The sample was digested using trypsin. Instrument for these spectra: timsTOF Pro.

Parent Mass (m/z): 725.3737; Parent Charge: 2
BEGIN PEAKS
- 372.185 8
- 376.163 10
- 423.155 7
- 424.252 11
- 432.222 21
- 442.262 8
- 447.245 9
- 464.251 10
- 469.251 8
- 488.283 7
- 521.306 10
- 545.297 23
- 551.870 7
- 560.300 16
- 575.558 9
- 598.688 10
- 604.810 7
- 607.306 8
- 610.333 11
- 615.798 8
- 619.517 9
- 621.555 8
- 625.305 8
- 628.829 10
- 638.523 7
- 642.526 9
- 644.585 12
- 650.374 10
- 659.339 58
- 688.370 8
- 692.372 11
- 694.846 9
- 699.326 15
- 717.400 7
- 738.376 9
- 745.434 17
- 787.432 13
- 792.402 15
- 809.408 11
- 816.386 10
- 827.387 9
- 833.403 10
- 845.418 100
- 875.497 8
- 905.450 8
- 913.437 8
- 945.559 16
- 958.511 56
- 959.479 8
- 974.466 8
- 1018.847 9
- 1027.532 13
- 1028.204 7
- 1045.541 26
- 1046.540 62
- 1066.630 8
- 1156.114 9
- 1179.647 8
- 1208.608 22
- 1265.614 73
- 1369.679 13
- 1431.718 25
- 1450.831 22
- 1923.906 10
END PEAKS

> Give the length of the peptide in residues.
Residue count: 12.

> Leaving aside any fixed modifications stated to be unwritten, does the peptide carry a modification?
Modifications to report: none.

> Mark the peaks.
[(432.222, "y3"), (545.297, "y4"), (604.810, "y9^2"), (659.339, "y5"), (845.418, "y6"), (905.450, "b8"), (958.511, "y7"), (1027.532, "y8-18"), (1045.541, "y8"), (1208.608, "y9"), (1265.614, "y10")]

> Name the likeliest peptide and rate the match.
1. ALGYSLWNLQER, probability 0.99

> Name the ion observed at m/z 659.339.
The m/z 659.339 peak is y5, meaning the last 5 residues (NLQER), charge 1+.

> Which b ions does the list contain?
b8.

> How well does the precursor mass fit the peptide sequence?
Error -5.8 ppm vs. calculated m/z 725.3779.